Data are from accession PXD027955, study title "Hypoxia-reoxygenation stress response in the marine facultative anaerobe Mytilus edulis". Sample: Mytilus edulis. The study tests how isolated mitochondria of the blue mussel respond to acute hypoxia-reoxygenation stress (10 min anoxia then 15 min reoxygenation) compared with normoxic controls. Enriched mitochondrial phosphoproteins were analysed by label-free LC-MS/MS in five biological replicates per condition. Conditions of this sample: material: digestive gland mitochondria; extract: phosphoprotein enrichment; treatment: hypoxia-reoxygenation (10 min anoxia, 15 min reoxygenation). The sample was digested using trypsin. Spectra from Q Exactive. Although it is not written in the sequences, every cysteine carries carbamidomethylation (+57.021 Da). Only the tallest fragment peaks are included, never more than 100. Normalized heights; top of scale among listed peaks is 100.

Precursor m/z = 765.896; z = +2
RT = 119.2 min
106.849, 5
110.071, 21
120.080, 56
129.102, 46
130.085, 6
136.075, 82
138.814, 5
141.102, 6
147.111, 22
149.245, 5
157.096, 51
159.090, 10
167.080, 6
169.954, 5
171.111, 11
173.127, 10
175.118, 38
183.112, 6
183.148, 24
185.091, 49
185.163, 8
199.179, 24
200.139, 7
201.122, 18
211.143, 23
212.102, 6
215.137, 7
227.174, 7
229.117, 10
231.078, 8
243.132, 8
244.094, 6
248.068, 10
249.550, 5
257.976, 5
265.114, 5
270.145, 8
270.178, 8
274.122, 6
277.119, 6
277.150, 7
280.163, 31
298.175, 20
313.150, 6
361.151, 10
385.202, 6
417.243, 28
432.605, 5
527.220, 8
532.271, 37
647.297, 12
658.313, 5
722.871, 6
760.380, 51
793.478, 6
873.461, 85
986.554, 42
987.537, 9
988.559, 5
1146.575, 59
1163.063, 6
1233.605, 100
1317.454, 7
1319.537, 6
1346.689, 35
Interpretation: SPLSCIIIDDIER (firm)
PTMs: only the fixed ones
Chemical formula: C65H111N17O23S
Theoretical neutral mass: 1529.7759 Da
Explained intensity: 67%
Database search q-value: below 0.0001
Source protein: Vesicle-fusing ATPase (MEDL_66060, A0A8S3VEG0)
Position in protein: 608-620
Residues the ladder does not order: S1-P2, I11-E12
Peak identities: 1233.605 is y10, 873.461 is y7, 1146.575 is y9, 157.096 is a2, 760.380 is y6, 185.091 is b2, 986.554 is y8, 175.118 is y1, 532.271 is y4, 1346.689 is y11, 280.163 is b3-18, 417.243 is y3, 183.148 is int(PL-28), 199.179 is int(II-28), 211.143 is int(PL), 298.175 is b3, 201.122 is int(LS), 647.297 is y5, 173.127 is int(LS-28), 229.117 is int(ID), 361.151 is int(LSC), 248.068 is int(SC), 527.220 is b5-18, 243.132 is int(IE), 270.178 is a3, 227.174 is int(II), 215.137 is int(IE-28), 167.080 is b2-18, 183.112 is int(LS-18), 385.202 is b4, 274.122 is int(CI), 658.313 is b6